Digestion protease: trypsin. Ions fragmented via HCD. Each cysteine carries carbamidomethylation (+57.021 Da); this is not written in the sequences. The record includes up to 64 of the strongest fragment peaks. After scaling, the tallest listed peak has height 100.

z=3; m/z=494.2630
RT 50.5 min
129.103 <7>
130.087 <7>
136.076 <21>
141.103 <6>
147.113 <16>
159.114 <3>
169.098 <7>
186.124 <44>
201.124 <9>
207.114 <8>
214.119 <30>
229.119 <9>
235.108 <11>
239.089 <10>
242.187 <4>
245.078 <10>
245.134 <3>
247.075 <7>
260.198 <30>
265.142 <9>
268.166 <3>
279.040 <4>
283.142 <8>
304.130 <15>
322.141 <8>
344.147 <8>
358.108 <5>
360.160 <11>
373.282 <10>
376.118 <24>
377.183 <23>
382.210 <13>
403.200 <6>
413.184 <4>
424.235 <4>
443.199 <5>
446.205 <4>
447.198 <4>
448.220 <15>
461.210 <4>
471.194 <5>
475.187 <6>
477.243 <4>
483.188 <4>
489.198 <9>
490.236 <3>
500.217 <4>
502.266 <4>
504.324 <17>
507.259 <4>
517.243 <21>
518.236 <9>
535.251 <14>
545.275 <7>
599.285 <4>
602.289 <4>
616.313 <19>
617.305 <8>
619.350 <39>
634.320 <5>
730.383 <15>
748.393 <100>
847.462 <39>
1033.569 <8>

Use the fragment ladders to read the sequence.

The precursor has m/z 494.2630 and charge 3+, which gives a neutral mass of 1479.767 Da.

y series, C-terminal end first, starting from the mass of water plus a proton (19.018):
y1 147.113: +128.095 = K
y2 260.198: +113.085 = L/I
y3 373.282: +113.084 = L/I
y4 504.324: +131.042 = M
y5 619.350: +115.026 = D
y6 748.393: +129.043 = E
y7 847.462: +99.069 = V
y9 1033.569: +186.107 = a gap that could be S + V
Mass difference, last y ion to MH+: 447.21 = a gap of unknown composition

b series, read from the N-terminus, beginning at a proton (1.007):
b2 214.119: +213.112 = a gap that could be G + R, or N + V
b3 377.183: +163.064 = Y
b4 448.220: +71.037 = A
b5 535.251: +87.031 = S
b6 634.320: +99.069 = V

These singly charged ions give only part of the sequence: (213.112 Da)YASVVEDMLLK. L stands for leucine or isoleucine, which have the same mass.

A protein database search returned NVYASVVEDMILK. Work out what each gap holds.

NV accounts for the 213.112 gap (calc. 213.111).
Its calculated mass is 1479.764 Da, and the precursor gives 1479.767.

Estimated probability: 0.99
Fragment assignments: 748.393 -> y6; 186.124 -> a2; 847.462 -> y7; 619.350 -> y5; 214.119 -> b2; 260.198 -> y2; 376.118 -> internal EDM; 377.183 -> b3; 517.243 -> b5-H2O; 136.076 -> Y immonium; 616.313 -> b6-H2O; 504.324 -> y4; 147.113 -> y1; 448.220 -> b4; 730.383 -> y6-H2O; 304.130 -> internal YAS-H2O; 535.251 -> b5; 360.160 -> b3-NH3; 235.108 -> internal YA; 245.078 -> internal ED; 373.282 -> y3; 229.119 -> internal VE; 201.124 -> internal VE-CO; 322.141 -> internal YAS; 207.114 -> internal YA-CO; 1033.569 -> y9; 344.147 -> internal VED; 130.087 -> y1-NH3; 129.103 -> y1-H2O; 247.075 -> internal DM; 475.187 -> internal VEDM; 634.320 -> b6; 358.108 -> internal EDM-H2O; 242.187 -> y2-H2O; 424.235 -> y7++; 507.259 -> a5; 245.134 -> internal MI